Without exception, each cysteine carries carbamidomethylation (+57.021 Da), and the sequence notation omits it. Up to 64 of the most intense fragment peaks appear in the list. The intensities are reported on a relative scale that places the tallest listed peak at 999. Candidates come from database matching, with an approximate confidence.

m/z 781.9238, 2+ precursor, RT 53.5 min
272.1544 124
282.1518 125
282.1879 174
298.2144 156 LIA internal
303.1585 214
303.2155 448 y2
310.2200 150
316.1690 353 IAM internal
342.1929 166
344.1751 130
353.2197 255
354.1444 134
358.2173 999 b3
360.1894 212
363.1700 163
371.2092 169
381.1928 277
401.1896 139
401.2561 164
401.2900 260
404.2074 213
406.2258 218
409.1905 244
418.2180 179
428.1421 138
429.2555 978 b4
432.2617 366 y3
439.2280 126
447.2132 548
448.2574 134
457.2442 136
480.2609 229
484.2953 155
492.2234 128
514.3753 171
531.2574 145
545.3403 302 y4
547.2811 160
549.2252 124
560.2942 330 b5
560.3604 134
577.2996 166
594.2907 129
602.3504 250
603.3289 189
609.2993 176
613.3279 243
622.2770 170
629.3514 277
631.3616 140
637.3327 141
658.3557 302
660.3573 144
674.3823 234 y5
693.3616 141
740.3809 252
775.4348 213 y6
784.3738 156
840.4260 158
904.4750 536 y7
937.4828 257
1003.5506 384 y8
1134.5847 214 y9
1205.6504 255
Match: MLIAMVETELEKR
Posterior probability: 0.99
Other candidates: n/a
Mods: none; Monoisotopic mass: 1561.8208 Da; Cleavages seen: 9 of 12; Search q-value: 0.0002

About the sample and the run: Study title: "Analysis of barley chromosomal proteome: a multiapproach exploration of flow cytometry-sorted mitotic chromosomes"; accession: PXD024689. Sample origin: Hordeum vulgare. The sample: strain: Morex. Protein digestion was performed with trypsin. Note that the instrument was maXis.